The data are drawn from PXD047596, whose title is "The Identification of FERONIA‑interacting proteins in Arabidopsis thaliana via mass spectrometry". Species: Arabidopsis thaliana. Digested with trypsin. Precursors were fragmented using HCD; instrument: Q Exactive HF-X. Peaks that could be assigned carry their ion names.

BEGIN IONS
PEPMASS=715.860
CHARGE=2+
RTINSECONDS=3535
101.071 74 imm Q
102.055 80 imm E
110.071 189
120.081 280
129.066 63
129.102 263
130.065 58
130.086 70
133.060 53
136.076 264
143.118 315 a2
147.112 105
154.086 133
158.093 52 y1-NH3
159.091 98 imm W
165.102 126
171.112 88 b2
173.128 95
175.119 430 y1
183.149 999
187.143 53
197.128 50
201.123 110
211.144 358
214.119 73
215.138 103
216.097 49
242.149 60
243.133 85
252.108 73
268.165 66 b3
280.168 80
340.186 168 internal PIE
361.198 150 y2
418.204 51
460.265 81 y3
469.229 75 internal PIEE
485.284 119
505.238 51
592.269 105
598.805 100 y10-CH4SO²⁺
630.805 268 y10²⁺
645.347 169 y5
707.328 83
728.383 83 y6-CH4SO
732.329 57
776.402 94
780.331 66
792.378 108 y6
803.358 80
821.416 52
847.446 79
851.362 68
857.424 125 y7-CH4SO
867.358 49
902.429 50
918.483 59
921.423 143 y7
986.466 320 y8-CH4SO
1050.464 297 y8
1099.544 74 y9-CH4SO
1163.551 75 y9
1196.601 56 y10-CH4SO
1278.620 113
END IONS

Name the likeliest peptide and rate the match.
1. GIPIEEM(+15.99)GQVWR (prob. 99%)